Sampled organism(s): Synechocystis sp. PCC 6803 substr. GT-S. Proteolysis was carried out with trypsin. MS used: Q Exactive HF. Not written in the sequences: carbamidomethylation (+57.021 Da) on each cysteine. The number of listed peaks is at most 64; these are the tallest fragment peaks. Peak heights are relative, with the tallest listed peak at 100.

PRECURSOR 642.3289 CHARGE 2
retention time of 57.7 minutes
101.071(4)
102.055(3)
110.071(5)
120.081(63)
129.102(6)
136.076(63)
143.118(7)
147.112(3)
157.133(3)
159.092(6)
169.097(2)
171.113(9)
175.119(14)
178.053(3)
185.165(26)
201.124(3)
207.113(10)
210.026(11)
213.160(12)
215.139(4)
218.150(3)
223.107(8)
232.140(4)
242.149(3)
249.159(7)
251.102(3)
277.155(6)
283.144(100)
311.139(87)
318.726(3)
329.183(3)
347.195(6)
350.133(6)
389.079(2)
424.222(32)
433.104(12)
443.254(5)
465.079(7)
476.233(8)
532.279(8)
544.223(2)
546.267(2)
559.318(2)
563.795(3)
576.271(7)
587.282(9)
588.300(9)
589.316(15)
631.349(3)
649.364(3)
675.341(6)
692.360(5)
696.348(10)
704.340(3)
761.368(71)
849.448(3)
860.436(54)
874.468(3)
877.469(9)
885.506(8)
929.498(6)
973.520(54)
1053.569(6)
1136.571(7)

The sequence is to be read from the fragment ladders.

Neutral mass 1282.643 Da (precursor m/z 642.3289, 2+).

y ions: C-terminus first, starting mass water plus a proton (19.018):
y1 147.112: +128.094 = K
y2 218.150: +71.038 = A
y3 347.195: +129.045 = E
y4 476.233: +129.038 = E
y5 589.316: +113.083 = L/I
y6 704.340: +115.024 = D
y7 761.368: +57.028 = G
y8 860.436: +99.068 = V
y9 973.520: +113.084 = L/I
y10 1136.571: +163.051 = Y
Remainder from the last y ion to MH+: 147.08 = F

With a proton (1.007) as the starting point, the b ladder from the N-terminus reads:
b2 311.139: +310.132 = a gap, perhaps F + Y
b3 424.222: +113.083 = L/I

The matched peptide is FYLVGDIEEAK, calculated mass 1282.645 Da. The steps do not tell L from I, so the letters chosen there are not shown by the ladders.

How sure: 99%
Identified fragments: immonium E at 102.055; immonium F at 120.081; y1-H2O at 129.102; immonium Y at 136.076; y1 at 147.112; internal LV-CO at 185.165; y2-NH3 at 201.124; internal LV at 213.160; y2 at 218.150; internal YL-CO at 249.159; internal YL at 277.155; a2 at 283.144; b2 at 311.139; y3-H2O at 329.183; y3 at 347.195; b3 at 424.222; y4 at 476.233; y5 at 589.316; y6 at 704.340; y7 at 761.368; y8 at 860.436; y9 at 973.520; y10 at 1136.571